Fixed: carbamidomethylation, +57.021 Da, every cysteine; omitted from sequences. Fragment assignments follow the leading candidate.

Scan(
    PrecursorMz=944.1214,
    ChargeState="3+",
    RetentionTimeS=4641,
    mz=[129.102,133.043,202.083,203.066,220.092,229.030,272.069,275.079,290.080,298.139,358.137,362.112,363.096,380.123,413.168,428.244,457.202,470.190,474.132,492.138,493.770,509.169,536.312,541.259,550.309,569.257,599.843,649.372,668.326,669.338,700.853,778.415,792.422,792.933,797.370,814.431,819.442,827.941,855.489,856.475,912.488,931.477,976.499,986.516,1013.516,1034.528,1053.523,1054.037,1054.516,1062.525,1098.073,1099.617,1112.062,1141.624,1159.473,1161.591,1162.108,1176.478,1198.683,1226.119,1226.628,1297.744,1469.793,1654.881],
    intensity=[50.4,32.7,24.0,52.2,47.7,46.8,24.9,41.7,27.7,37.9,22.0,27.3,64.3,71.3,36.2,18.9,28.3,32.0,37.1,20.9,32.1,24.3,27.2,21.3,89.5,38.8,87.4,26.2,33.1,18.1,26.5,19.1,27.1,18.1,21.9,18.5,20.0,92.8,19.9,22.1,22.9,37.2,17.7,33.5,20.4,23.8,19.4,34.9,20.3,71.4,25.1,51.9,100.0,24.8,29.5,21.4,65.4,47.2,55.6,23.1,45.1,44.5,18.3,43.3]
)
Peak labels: 133.043 immonium C(cam); 202.083 y(2)-H2O; 203.066 y(2)-NH3; 220.092 y(2); 272.069 int. EC-H2O; 275.079 int. CN; 290.080 int. EC; 298.139 int. PAE; 358.137 int. GDNA; 362.112 y(3)-H2O; 363.096 y(3)-NH3; 380.123 y(3); 413.168 int. PAED; 428.244 b(7)++; 470.190 int. PAEDG; 492.138 y(4)-NH3; 493.770 b(8)++; 509.169 y(4); 550.309 b(9)++; 569.257 int. PAEDGV; 599.843 b(10)++; 649.372 b(11)++; 792.422 b(14)++; 819.442 b(15)-NH3++; 827.941 b(15)++; 855.489 b(7); 976.499 b(18)++; 986.516 b(8); 1053.523 b(20)-H2O++; 1054.037 b(20)-NH3++; 1062.525 b(20)++; 1099.617 b(9); 1112.062 b(21)++; 1159.473 y(11)-NH3; 1161.591 b(22)++; 1176.478 y(11); 1198.683 b(10); 1226.119 b(23)++; 1226.628 b(23)++ isotope; 1297.744 b(11); 1469.793 b(13); 1654.881 b(15)
Putative peptide: KTLRCPVMLVVGDNAPAEDGVVECNS, probability 0.99
Molecular formula: C117H196N34O41S3
Monoisotopic mass: 2829.3459 Da
Matched intensity: 73%
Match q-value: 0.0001
Protein match: Protein NDRG4 (NDRG4, Q9ULP0)
Position in protein: 223-248

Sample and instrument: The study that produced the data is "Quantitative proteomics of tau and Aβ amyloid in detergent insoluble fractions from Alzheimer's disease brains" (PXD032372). Sample: Homo sapiens. Sample conditions: material: frontal cortex; clinical group: Alzheimer's disease. The digest was prepared with Lys-N. Acquisition details: instrument Orbitrap Eclipse, fragmentation HCD.